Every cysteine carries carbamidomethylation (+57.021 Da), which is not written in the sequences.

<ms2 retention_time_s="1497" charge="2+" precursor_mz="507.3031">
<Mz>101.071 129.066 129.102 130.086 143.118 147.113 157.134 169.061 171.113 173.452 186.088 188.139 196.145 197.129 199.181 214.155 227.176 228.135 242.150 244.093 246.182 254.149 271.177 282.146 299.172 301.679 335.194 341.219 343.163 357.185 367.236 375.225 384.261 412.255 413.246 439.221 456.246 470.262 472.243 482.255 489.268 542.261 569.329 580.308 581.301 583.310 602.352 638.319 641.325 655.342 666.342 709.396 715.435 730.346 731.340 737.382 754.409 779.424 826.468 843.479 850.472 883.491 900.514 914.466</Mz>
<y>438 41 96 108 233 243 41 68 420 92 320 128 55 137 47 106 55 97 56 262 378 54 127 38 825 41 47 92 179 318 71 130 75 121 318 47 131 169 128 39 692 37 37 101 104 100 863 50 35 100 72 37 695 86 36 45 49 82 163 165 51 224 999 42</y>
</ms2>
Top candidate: IGQIINEVK [near certain]
Monoisotopic mass: 1012.5917 Da | Precursor error: -0.0 ppm | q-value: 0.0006 | Source protein: Phenylalanine--tRNA ligase alpha subunit (pheS, Q8RHB4) | Position in protein: 57-65 | Species: Fusobacterium nucleatum | Neutral mass: 1012.592 Da
Ions assigned: imm. Q 101.071, y1-H2O 129.102, y1-NH3 130.086, a2 143.118, y1 147.113, b2 171.113, int(GQ) 186.088, int(II-CO) 199.181, int(QI-CO) 214.155, int(II) 227.176, int(IN) 228.135, int(QI) 242.150, int(NE) 244.093, y2 246.182, a3 271.177, b3-NH3 282.146, b3 299.172, y5^2+ 301.679, int(IIN) 341.219, int(NEV) 343.163, y3 375.225, a4 384.261, b4 412.255, y7-H2O^2+ 413.246, int(INEV) 456.246, int(IINE) 470.262, y4-NH3 472.243, y4 489.268, y5 602.352, y6 715.435, y7-NH3 826.468, b8-NH3 850.472, y8-NH3 883.491, y8 900.514
Likely also present: VALM[+15.9949]TFSTK/2 at m/z 507.27, with y3 335.194, y5 583.310, y6 730.346, y8 914.466

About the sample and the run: The sample under study is from Fusobacterium nucleatum subsp. nucleatum ATCC 23726. Conditions of this sample: strain: ATCC 23726. Proteins were cut into peptides with trypsin. Instrument used: Orbitrap Fusion. Fragmentation used: HCD.